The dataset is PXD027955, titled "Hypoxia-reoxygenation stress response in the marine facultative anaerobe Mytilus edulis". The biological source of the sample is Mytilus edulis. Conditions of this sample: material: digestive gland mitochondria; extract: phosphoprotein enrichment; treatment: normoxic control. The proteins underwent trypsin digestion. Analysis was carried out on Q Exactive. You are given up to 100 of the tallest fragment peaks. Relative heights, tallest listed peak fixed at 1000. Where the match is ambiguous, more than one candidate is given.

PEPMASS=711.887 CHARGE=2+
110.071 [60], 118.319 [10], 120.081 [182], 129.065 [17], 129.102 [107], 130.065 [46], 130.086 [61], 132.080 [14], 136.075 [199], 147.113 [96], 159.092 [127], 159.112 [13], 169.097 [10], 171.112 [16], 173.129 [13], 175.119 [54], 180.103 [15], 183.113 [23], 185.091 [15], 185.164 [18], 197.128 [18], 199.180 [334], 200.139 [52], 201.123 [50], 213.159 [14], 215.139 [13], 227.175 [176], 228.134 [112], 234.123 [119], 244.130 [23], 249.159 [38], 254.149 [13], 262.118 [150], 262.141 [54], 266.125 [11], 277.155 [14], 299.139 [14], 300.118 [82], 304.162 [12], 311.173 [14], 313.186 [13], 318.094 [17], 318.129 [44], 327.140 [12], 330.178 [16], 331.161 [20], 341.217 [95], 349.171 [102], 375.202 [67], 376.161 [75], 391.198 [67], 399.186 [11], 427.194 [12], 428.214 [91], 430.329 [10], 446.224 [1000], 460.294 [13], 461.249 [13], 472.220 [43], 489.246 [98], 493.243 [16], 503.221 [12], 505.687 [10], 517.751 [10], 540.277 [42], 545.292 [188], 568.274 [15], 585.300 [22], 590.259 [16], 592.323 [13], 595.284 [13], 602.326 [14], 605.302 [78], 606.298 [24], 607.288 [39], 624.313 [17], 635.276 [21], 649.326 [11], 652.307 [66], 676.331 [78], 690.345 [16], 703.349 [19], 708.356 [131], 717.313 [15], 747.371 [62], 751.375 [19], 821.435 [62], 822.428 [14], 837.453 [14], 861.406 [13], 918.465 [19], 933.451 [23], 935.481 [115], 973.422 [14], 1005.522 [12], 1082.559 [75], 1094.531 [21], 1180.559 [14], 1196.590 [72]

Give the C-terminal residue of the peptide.
Lysine [K].

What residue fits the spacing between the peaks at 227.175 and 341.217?
The observed gap, 114.042, agrees with the residue mass of asparagine (N), 114.043.

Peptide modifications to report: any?
The answer is no.

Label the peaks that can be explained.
{"147.113": "y1 +K", "262.141": "y2 +D", "349.171": "y3 +S", "446.224": "y4 +P", "545.292": "y5 +V", "708.356": "y6 +Y", "821.435": "y7 +L", "935.481": "y8 +N", "1082.559": "y9 +F", "1196.590": "y10 +N", "227.175": "b2 +IL", "341.217": "b3 +N", "602.326": "b5 +FN", "129.102": "y1-H2O", "130.086": "y1-NH3", "244.130": "y2-H2O", "331.161": "y3-H2O", "428.214": "y4-H2O", "690.345": "y6-H2O", "585.300": "b5-NH3", "199.180": "a2", "185.091": "internal PS", "197.128": "internal VP", "200.139": "internal LN-CO", "228.134": "internal LN", "234.123": "internal NF-CO", "249.159": "internal LY-CO", "262.118": "internal NF", "277.155": "internal LY", "300.118": "internal PSD", "375.202": "internal LNF", "376.161": "internal NFN", "391.198": "internal NLY", "399.186": "internal VPSD", "489.246": "internal LNFN", "120.081": "imm F", "136.075": "imm Y"}

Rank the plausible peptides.
ILNFNLYVPSDK
Confidence: high

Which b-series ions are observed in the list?
b2, b3 and b5.

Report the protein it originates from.
SEPN1 (MEDL_64883, A0A8S3V5T6), residues 228 to 239 (other genes whose proteins hold it: 1).

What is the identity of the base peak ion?
You are looking at y4 at m/z 446.224, which corresponds to the last 4 residues (PSDK), charge 1+.